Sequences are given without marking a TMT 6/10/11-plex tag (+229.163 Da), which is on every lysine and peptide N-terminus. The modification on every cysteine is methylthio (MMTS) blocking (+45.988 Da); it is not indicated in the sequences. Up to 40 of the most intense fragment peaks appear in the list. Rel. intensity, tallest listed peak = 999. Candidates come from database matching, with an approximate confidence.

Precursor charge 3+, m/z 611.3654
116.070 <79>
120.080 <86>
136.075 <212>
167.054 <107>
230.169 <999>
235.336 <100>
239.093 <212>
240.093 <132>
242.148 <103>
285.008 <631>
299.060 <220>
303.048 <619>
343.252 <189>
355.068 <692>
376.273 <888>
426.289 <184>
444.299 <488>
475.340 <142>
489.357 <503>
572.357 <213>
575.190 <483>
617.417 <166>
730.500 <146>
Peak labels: 376.273 is y1, 489.357 is y2, 617.417 is y3, 730.500 is y4, 343.252 is b1, 444.299 is b2, 572.357 is b3, 426.289 is b2-H2O, 230.169 is intact tag
First choice: LTQQDTSVLQLK
Confidence in the match: confident
Share of listed intensity explained: 50%; Bond coverage: 7 of 11; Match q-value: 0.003; Precursor neutral mass: 1831.074 Da; Stretches of unproven order: Q4-V8

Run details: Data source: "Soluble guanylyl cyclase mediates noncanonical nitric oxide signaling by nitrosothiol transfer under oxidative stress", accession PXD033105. The study's record names Mus musculus and Rattus norvegicus. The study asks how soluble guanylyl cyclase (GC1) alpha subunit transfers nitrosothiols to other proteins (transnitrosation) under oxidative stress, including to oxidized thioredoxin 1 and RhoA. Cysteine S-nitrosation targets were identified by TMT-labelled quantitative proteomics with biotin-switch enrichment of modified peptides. Proteins digested with trypsin, TMT 10-plex labelled, pooled, high-pH RP fractionated; biotinylated (formerly S-nitrosated) peptides enriched by avidin affinity; nano-LC C18 on Orbitrap, data-dependent CID MS/MS. Proteolysis: trypsin. The spectra were recorded on Q Exactive HF.